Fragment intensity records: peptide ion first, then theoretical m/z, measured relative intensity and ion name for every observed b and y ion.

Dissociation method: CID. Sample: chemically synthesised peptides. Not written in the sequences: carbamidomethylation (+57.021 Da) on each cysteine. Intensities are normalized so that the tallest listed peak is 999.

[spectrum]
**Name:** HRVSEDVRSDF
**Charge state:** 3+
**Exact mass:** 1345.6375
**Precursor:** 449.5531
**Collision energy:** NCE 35
|Mass|relative abundance|ion|
|---:|---:|---:|
|1053.485|13|y9|
|954.416|20|y8|
|867.384|29|y7|
|823.406|9|b7|
|738.342|171|y6|
|724.337|173|b6|
|623.315|425|y5|
|609.310|106|b5|
|605.297|277|y10^2|
|591.286|768|b10^2|
|533.773|47|b9^2|
|527.246|15|y9^2|
|524.246|182|y4|
|490.257|78|b8^2|
|480.268|44|b4|
|434.196|125|y7^2|
|412.206|89|b7^2|
|393.236|37|b3|
|369.674|5|y6^2|
|368.145|41|y3|
|362.672|999|b6^2|
|312.161|4|y5^2|
|305.159|276|b5^2|
|294.167|91|b2|
|281.113|31|y2|
|240.638|115|b4^2|
|197.121|36|b3^2|
|166.086|170|y1|
|147.587|28|b2^2|

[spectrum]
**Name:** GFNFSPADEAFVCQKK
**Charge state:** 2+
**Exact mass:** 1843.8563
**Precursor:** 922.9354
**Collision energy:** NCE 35
|Mass|relative abundance|ion|
|---:|---:|---:|
|1698.758|18|b15|
|1640.774|5|y14|
|1570.663|14|b14|
|1526.731|34|y13|
|1442.604|13|b13|
|1379.662|267|y12|
|1292.630|999|y11|
|1282.574|54|b12|
|1195.578|53|y10|
|1183.505|28|b11|
|1124.541|100|y9|
|1036.437|26|b10|
|1009.514|299|y8|
|965.400|21|b9|
|894.425|25|y15^2|
|880.471|134|y7|
|849.883|14|b15^2|
|836.357|84|b8|
|820.891|207|y14^2|
|809.434|135|y6|
|763.869|157|y13^2|
|721.330|14|b7|
|690.335|164|y12^2|
|662.365|111|y5|
|650.293|7|b6|
|646.819|226|y11^2|
|598.292|8|y10^2|
|563.297|164|y4|
|562.774|8|y9^2|
|553.241|116|b5|
|505.260|2|y8^2|
|466.208|39|b4|
|403.266|15|y3|
|319.140|32|b3|
|275.208|5|y2|

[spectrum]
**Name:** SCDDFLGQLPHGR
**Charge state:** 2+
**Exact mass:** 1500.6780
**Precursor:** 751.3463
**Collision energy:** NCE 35
|Mass|relative abundance|ion|
|---:|---:|---:|
|1327.574|38|b12|
|1270.552|106|b11|
|1254.623|49|y11|
|1139.596|34|y10|
|1133.493|20|b10|
|1036.440|294|b9|
|1024.569|197|y9|
|923.356|216|b8|
|877.500|216|y8|
|795.298|44|b7|
|764.416|601|y7|
|738.276|130|b6|
|707.395|254|y6|
|664.290|56|b12^2|
|627.815|53|y11^2|
|625.192|88|b5|
|579.336|390|y5|
|570.301|68|y10^2|
|478.124|88|b4|
|466.252|999|y4|
|439.254|11|y8^2|
|369.199|50|y3|
|363.097|27|b3|
|354.201|8|y6^2|
|248.070|22|b2|
|232.140|27|y2|